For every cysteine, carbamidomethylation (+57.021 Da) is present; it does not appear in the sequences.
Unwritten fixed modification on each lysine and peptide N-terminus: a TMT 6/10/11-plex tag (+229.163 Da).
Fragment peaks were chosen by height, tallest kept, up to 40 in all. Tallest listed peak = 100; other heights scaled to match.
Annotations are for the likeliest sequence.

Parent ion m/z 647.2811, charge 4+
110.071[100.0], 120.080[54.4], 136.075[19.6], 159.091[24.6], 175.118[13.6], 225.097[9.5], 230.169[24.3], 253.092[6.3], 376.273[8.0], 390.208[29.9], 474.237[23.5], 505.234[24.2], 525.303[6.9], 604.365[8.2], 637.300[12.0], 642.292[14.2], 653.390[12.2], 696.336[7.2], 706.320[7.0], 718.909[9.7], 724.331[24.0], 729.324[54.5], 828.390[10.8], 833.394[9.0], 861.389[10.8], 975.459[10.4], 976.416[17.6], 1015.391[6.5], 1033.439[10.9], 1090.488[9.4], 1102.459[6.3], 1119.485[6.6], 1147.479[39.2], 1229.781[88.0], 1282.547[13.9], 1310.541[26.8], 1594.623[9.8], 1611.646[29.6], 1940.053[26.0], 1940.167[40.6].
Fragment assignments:
m/z 175.118: y1 +R
m/z 390.208: y3 +QS
m/z 505.234: y4 +D
m/z 642.292: y5 +H
m/z 729.324: y6 +S
m/z 828.390: y7 +V
m/z 975.459: y8 +F
m/z 1090.488: y9 +D
m/z 474.237: b2 +ED
m/z 637.300: b3 +Y
m/z 724.331: b4 +S
m/z 861.389: b5 +H
m/z 976.416: b6 +D
m/z 1033.439: b7 +G
m/z 1147.479: b8 +N
m/z 1310.541: b9 +Y
m/z 1611.646: b11 +WD
m/z 706.320: b4-H2O
m/z 1594.623: b11-NH3
m/z 696.336: a4
m/z 833.394: a5
m/z 1119.485: a8
m/z 1282.547: a9
m/z 225.097: int SH
m/z 253.092: int HD
m/z 110.071: imm H
m/z 120.080: imm F
m/z 136.075: imm Y
m/z 159.091: imm W
m/z 230.169: whole tag
Top hit: EDYSHDGNYWDFVSHDQSR - secure, 99%
Modifications: only the fixed ones | Formula: C110[13C]4H153N30[15N]O39 | Theoretical neutral mass: 2585.1046 Da | Explained intensity: 75% | Cleavages seen: 16 of 18 | Protein: Mannosylglycerate hydrolase MGH1-like glycoside hydrolase domain-containing protein (NEMVEDRAFT_v1g208515, A7S8Q7) | Precursor neutral mass: 2585.095 Da | Stretches of unproven order: E1-D2, Q17-S18

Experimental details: Species sampled: Nematostella vectensis. Recorded for this sample: material: decellularized mesoglea (extracellular matrix). The sample was digested using trypsin. Source instrument: Q Exactive.